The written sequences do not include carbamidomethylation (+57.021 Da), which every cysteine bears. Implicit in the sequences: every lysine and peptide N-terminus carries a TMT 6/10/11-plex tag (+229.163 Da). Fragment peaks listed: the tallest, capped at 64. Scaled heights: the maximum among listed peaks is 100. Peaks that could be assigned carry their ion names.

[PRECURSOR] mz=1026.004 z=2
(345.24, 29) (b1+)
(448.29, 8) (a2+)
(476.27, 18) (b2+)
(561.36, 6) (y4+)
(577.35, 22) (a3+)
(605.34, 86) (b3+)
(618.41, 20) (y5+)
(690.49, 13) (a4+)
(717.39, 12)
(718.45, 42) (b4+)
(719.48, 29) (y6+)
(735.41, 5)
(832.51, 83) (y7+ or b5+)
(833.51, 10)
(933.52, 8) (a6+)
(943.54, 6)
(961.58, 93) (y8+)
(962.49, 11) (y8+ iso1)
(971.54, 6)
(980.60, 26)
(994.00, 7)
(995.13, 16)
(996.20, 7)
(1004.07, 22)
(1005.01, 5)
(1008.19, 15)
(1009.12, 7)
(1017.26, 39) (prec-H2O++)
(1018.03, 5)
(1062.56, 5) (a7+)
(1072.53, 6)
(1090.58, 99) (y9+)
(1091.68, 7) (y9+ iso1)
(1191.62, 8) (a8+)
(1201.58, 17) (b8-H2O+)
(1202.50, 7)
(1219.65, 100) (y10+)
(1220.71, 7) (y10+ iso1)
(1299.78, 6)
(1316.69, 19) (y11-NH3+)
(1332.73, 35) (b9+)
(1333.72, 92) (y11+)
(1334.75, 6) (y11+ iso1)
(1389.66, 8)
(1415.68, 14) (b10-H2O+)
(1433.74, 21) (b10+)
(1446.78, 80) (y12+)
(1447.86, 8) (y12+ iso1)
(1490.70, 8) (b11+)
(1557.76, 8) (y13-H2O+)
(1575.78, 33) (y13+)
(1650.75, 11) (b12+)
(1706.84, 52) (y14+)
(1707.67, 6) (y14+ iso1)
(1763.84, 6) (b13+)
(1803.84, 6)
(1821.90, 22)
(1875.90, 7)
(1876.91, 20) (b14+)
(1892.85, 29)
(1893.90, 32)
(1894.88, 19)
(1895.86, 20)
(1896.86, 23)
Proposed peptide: DMEINEEELTGCILR (prob. 0.99)
Elemental formula: C82[13C]4H144N21[15N]O31S2
Share of listed intensity explained: 78%
Backbone bonds with an ion: 13 of 14
From protein: ATPase family gene 2 protein homolog A (AFG2A, Q8NB90)
Position in protein: 152-166
Neutral mass: 2049.993 Da
Order taken from the database: E8-L9

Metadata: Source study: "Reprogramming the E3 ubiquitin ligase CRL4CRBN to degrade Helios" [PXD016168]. The specimen is from Homo sapiens. Conditions of this sample: run type: fraction series; strain: Jurkat; material: cells; health: T-cell acute lymphoblastic leukemia cell line; time: 4 hours; tmt channels: vehicle (DMSO) x3, ALV1 1 µM, ALV2 1 µM; fraction: 22. Proteolysis was carried out with trypsin. Instrument = Orbitrap Fusion Lumos; fragmentation = CID. Fragments were measured at unit resolution, so match them within 0.5 m/z.